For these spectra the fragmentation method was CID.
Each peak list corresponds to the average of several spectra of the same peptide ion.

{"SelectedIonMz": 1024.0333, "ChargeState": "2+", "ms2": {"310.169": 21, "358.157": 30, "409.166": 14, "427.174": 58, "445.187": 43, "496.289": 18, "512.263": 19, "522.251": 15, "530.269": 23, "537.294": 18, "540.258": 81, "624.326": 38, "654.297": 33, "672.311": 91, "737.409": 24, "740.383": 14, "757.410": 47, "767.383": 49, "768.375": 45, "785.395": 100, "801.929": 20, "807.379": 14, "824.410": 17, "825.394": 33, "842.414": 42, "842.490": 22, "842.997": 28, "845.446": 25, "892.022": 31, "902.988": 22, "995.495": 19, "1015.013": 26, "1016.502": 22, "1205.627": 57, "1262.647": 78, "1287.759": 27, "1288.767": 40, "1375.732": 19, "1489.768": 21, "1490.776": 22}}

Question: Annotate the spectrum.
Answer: 310.17 (y2); 358.16 (b3); 427.17 (b4-H2O); 445.19 (b4); 537.29 (y4); 540.26 (b5-H2O); 624.33 (y5); 654.30 (b6-H2O); 672.31 (b6); 737.41 (y6); 767.38 (b7-H2O); 768.38 (b7-NH3); 785.40 (b7); 801.93 (y14 2+); 824.41 (b8-H2O); 825.39 (b8-NH3); 842.41 (b8); 845.45 (y15 2+); 995.50 (y8); 1015.01 (precursor-H2O 2+); 1205.63 (y10); 1262.65 (y11); 1375.73 (y12); 1489.77 (y13); 1490.78 (y13 isotope)

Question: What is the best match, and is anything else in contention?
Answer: EDISINLGPLEELSNLYK, probability 99%

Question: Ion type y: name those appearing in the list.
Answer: y2, y4, y5, y6, y8, y10, y11, y12, y13, y14 and y15.

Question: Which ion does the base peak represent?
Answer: The identity of the m/z 785.395 peak is b7: the first 7 residues (EDISINL), charge 1+.